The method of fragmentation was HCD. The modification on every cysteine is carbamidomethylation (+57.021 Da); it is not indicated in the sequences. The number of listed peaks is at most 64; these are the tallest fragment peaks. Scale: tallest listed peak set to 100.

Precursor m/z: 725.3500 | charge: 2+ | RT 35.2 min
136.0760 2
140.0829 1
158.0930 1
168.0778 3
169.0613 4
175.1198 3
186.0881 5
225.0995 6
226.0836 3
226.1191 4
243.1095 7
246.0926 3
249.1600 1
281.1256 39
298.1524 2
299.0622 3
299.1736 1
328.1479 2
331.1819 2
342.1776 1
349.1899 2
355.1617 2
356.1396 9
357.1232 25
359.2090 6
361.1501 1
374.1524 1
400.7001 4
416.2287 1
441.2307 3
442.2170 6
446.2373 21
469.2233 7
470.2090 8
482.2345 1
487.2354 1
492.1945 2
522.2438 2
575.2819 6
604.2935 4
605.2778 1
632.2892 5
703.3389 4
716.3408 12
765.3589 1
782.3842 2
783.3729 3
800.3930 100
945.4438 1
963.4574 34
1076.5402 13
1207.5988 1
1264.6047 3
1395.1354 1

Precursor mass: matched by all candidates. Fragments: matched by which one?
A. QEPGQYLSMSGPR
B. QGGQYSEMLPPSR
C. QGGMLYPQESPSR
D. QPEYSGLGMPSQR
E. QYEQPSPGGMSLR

C: QGGMLYPQESPSR.

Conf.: 90%
Fragment ions:
m/z 136.08: imm(Y)
m/z 158.09: a2
m/z 168.08: b2-H2O
m/z 169.06: b2-NH3
m/z 175.12: y1
m/z 186.09: b2
m/z 225.10: b3-H2O
m/z 226.08: b3-NH3
m/z 226.12: internal PQ
m/z 243.11: b3
m/z 246.09: internal GGM
m/z 342.18: y3-NH3
m/z 355.16: internal PQE
m/z 356.14: b4-H2O
m/z 357.12: b4-NH3
m/z 359.21: y3
m/z 374.15: b4
m/z 400.70: y7++
m/z 446.24: y4
m/z 469.22: b5-H2O
m/z 470.21: b5-NH3
m/z 482.23: y8++
m/z 487.24: b5
m/z 575.28: y5
m/z 604.29: y10++
m/z 632.29: b6-H2O
m/z 703.34: y6
m/z 716.34: precursor-H2O++
m/z 782.38: y7-H2O
m/z 783.37: y7-NH3
m/z 800.39: y7
m/z 945.44: y8-H2O
m/z 963.46: y8
m/z 1076.54: y9
m/z 1264.60: y11